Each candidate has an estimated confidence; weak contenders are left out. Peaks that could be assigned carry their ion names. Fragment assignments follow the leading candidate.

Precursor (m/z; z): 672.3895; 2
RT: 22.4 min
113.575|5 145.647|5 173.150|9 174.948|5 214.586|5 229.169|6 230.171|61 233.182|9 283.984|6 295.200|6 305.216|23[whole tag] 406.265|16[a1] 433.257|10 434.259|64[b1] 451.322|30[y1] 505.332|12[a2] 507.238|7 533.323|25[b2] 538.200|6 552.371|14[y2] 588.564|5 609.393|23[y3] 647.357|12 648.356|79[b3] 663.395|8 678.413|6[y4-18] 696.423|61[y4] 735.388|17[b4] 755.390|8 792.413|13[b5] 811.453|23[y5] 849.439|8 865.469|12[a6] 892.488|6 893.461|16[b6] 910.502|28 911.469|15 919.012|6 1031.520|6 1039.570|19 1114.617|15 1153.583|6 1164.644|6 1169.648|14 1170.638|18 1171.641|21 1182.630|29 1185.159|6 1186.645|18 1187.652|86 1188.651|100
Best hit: [+304.2071]-EVDSGTK[+304.2071] - 99%
Modified residues: a TMTpro tag on the N-terminus and a TMTpro tag on K7
Theoretical neutral mass: 1342.7589 Da
Error: +4.1 ppm
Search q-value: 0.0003
Species: Mus musculus
Precursor neutral mass: 1342.764 Da
Order not fixed by the main ion series: none

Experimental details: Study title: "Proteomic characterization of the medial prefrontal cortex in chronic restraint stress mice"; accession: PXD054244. The material is from Mus musculus. Recorded for this sample: material: medial prefrontal cortex. The protein sample was treated with trypsin for digestion. Mass spectrometer used: Orbitrap Fusion Lumos.